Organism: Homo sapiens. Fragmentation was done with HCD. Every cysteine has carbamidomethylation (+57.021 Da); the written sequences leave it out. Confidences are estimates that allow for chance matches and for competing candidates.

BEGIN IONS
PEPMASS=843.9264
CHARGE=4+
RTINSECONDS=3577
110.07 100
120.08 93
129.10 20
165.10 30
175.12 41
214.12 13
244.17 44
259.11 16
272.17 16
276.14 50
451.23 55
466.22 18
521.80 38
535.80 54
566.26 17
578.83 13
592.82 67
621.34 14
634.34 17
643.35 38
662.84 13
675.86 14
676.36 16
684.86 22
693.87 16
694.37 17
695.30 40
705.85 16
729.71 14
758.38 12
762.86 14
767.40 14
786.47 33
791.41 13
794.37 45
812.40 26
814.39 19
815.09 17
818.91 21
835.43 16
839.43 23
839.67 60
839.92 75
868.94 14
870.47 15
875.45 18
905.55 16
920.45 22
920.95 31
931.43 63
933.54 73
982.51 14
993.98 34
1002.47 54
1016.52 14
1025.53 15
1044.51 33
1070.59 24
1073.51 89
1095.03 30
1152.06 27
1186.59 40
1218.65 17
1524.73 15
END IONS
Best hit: GVAVRFVFHNTTFCIVNSHLAAHVEDFER (99%)
Formula: C152H226N44O42S
Precursor mass error: +4.2 ppm
Bonds covered: 14 of 28
Source protein: Inositol polyphosphate 5-phosphatase OCRL (OCRL, Q01968)
Position in protein: 357-385
Residues the ladder does not order: G1-C14, F27-E28
Fragment matches: 110.07 [imm. H]; 120.08 [imm. F]; 129.10 [a2]; 175.12 [y1]; 214.12 [internal VN]; 451.23 [y3]; 466.22 [y7²⁺]; 566.26 [y4]; 695.30 [y5]; 705.85 [y12²⁺]; 729.71 [b19³⁺]; 762.86 [y13²⁺]; 767.40 [b20³⁺]; 794.37 [y6]; 812.40 [y14²⁺]; 818.91 [b14²⁺]; 839.43 [precursor-H2O⁴⁺]; 839.67 [precursor-NH3⁴⁺]; 839.92 [precursor-NH3⁴⁺ iso1]; 868.94 [y15²⁺]; 875.45 [b15²⁺]; 931.43 [y7]; 1002.47 [y8]; 1016.52 [b18-H2O²⁺]; 1025.53 [b18²⁺]; 1073.51 [y9]; 1186.59 [y10]; 1524.73 [y13]